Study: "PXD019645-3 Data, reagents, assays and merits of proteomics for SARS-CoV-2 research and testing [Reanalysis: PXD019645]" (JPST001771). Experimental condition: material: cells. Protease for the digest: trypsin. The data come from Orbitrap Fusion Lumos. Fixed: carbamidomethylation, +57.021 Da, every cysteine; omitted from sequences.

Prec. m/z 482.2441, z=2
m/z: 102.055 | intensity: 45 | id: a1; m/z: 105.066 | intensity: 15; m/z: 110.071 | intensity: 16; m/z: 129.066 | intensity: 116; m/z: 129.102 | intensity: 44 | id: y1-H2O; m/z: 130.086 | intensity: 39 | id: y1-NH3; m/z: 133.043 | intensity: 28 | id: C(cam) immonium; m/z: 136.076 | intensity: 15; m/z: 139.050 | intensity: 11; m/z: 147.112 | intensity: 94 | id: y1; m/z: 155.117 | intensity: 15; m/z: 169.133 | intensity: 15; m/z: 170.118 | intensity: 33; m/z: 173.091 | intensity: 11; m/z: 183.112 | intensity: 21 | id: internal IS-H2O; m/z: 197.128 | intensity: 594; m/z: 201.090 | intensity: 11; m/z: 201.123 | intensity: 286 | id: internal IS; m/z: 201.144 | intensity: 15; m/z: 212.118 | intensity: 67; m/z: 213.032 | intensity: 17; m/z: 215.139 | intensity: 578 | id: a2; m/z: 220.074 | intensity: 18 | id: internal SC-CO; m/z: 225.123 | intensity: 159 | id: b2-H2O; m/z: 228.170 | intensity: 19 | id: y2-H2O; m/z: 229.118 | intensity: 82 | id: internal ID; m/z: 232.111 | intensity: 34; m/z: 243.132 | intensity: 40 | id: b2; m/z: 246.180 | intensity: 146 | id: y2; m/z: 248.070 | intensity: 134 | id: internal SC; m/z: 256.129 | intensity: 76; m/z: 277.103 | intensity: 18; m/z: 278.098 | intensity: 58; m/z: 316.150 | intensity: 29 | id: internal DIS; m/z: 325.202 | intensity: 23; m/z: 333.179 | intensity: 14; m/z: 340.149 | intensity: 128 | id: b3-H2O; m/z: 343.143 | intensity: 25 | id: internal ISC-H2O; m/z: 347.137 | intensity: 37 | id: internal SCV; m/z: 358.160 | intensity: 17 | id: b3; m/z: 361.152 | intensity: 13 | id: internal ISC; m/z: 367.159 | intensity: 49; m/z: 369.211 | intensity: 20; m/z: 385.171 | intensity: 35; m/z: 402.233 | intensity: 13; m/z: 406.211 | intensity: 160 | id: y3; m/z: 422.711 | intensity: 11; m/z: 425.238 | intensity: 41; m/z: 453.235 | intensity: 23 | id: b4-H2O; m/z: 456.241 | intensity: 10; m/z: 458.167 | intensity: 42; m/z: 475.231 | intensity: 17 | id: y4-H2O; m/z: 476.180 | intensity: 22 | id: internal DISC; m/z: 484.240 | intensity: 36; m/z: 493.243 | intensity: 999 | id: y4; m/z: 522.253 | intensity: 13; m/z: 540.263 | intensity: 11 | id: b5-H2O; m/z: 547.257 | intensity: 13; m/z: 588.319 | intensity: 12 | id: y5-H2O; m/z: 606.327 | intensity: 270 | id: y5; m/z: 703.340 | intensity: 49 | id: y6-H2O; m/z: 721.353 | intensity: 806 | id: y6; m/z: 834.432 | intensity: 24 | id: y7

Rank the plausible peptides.
EIDISCVK
Assignment confidence: 0.99

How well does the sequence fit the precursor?
Calculated m/z: 482.2444; error: -0.7 ppm.

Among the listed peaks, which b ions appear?
b2 and b3.

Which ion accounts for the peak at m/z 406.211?
The ion observed at m/z 406.211 is y3. It represents the last 3 residues (CVK), charge 1+.